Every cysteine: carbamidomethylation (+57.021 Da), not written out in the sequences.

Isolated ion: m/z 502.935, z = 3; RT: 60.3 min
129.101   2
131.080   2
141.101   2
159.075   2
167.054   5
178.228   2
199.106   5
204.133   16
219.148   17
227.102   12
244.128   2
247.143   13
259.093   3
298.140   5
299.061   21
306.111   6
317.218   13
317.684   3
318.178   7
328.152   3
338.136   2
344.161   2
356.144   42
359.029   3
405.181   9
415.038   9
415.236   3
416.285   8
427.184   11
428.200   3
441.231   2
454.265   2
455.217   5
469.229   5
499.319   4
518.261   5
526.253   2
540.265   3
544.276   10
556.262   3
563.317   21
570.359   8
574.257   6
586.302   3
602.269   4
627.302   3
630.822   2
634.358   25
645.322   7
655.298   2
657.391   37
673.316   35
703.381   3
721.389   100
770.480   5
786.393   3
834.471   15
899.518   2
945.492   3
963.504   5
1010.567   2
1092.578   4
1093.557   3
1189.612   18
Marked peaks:
129.10 y1-18
131.08 internal SA-28
159.08 internal SA
199.11 internal PE-28
204.13 y2
219.15 a2
227.10 internal PE
247.14 b2
259.09 internal EE
298.14 internal APE
306.11 internal SAM(ox)
317.22 y3
317.68 y6(2+)
318.18 b3
338.14 internal PEE-18
356.14 internal PEE
405.18 internal SAM(ox)V
415.24 b4
416.29 y4
427.18 internal APEE
469.23 internal PEEI
499.32 y5-64
544.28 b5
556.26 internal PEEIS
563.32 y5
570.36 y6-64
586.30 y11-18(2+)
630.82 y12(2+)
634.36 y6
645.32 a6
655.30 b6-18
657.39 y7-64
673.32 b6
703.38 y7-18
721.39 y7
770.48 y8-64
786.39 b7
834.47 y8
899.52 y9-64
945.49 y9-18
963.50 y9
1189.61 y11
Candidate peptides: {"VFAPEEISAM(ox)VLGK": "confident"}
Mods: oxidation on M10; Formula: C68H111N15O21S; Calculated mass: 1505.7800 Da; Intensity explained: 84%; Cleavages seen: 11 of 13; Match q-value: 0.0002; Protein match: Endoplasmic reticulum chaperone BiP (Hsc70-3, P29844); Residues whose order the peaks leave open: V1-F2, G13-K14

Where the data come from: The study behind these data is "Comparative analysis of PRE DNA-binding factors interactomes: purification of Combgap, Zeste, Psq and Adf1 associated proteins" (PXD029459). The sample derives from Drosophila melanogaster. S2 nuclear extract immunoprecipitated with antibody-coupled protein A Sepharose, SDS elution, TCA precipitation, SDC reduction/alkylation, trypsin digestion, SDB-RPS StageTip cleanup; nanoLC C18 reverse phase, Orbitrap Fusion Lumos, DDA with HCD. Experimental condition: strain: S2 cells; material: nuclear extract; extract: immunoprecipitation eluate. Proteins were digested with trypsin. Acquisition instrument: Orbitrap Fusion Lumos.